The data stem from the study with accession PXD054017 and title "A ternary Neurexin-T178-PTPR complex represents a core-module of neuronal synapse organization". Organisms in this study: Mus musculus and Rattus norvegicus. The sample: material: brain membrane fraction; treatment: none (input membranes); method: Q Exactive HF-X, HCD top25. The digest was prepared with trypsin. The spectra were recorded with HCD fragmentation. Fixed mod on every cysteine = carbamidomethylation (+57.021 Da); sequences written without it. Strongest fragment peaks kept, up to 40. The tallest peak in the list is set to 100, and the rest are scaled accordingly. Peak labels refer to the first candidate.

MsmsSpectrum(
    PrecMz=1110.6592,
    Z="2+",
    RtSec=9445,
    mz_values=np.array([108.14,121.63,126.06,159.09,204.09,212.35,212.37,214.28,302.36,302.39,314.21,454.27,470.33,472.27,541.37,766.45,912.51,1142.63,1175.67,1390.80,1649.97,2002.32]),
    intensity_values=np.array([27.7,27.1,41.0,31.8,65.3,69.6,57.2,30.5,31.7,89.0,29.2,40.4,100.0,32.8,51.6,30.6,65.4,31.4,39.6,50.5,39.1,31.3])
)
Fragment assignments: y4 (470.33), y5 (541.37), b5-H2O (454.27), y11 (1175.67), y15 (1649.97), b5 (472.27)
Candidate sequences: {"VTGTLVFILTGLSVFMAPILK": 0.90}
Molecular formula: C107H178N22O26S
Precursor error: +1.6 ppm
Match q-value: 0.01